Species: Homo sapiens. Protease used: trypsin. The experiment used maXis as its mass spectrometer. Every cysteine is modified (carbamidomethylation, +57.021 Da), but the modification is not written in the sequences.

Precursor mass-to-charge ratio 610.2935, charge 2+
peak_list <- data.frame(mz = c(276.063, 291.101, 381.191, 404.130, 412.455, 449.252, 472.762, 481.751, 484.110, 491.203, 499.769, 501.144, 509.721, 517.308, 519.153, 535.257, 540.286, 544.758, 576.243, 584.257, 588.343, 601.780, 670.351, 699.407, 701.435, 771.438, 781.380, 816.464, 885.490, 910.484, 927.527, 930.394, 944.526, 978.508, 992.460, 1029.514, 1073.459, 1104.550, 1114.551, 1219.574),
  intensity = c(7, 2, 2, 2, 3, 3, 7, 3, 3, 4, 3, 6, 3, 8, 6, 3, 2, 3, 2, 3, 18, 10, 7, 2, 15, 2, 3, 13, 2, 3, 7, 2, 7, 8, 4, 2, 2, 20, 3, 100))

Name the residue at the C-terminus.
K, lysine.

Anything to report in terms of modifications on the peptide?
None.

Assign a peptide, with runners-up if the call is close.
DCQDIANKGAK
Probability correct: 99%

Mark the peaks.
m/z 517.308: y5
m/z 588.343: y6
m/z 701.435: y7
m/z 816.464: y8
m/z 944.526: y9
m/z 472.762: y9(2+)
m/z 1104.550: y10
m/z 276.063: b2
m/z 404.130: b3
m/z 519.153: b4
m/z 1073.459: b10
m/z 501.144: b4-H2O
m/z 601.780: prec-NH3(2+)
m/z 1219.574: prec

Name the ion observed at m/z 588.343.
m/z 588.343 corresponds to y6, i.e. the last 6 residues (ANKGAK), charge 1+.

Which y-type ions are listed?
y5, y6, y7, y8, y9 and y10.

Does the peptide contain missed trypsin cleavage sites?
The number of missed sites is 1: after K8.